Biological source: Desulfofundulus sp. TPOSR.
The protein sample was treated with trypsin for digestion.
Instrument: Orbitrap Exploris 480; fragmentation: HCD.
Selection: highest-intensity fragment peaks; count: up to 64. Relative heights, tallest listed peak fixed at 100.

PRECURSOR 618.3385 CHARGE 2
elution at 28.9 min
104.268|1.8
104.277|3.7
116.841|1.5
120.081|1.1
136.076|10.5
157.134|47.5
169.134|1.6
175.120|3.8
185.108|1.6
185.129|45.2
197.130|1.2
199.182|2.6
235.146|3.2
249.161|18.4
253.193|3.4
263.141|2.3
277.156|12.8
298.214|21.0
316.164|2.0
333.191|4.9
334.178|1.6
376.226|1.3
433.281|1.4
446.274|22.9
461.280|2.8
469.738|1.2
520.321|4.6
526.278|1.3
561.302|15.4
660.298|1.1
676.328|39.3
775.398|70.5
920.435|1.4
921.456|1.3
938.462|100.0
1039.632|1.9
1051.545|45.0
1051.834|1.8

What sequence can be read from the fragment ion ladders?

The 2+ precursor at m/z 618.3385 corresponds to a neutral mass of 1234.662 Da.

y series, read from the C-terminus, starting from water plus a proton (19.018):
y1 175.120: +156.102 = R
y3 333.191: +158.071 = a gap consistent with A + S, or G + T
y4 446.274: +113.083 = L/I
y5 561.302: +115.028 = D
y6 676.328: +115.026 = D
y7 775.398: +99.070 = V
y8 938.462: +163.064 = Y
y9 1051.545: +113.083 = L/I
The gap from the last y ion to the whole peptide (MH+) is 184.12, which corresponds to a gap consistent with A + L/I

From a start of one proton (1.007), the b ions read from the N-terminal end:
b2 185.129: +184.122 = a gap consistent with A + L/I
b3 298.214: +113.085 = L/I
b4 461.280: +163.066 = Y

These singly charged ions give only part of the sequence: <184.122>LYVDDL<158.071>R. Any L could be I.

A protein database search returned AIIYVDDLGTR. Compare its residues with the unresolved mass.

184.122: AI, 184.121 by calculation
158.071: GT, 158.069 by calculation
Whole peptide: calculated 1234.656 Da, measured 1234.662.

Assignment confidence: 0.99
Matched peaks: 175.12 is y1; 333.19 is y3; 446.27 is y4; 561.30 is y5; 676.33 is y6; 775.40 is y7; 938.46 is y8; 469.74 is y8 2+; 1051.55 is y9; 526.28 is y9 2+; 185.13 is b2; 298.21 is b3; 461.28 is b4; 316.16 is y3-NH3; 157.13 is a2; 433.28 is a4; 235.15 is internal YV-CO; 249.16 is internal IY-CO; 263.14 is internal YV; 277.16 is internal IY; 376.23 is internal IYV; 136.08 is imm. Y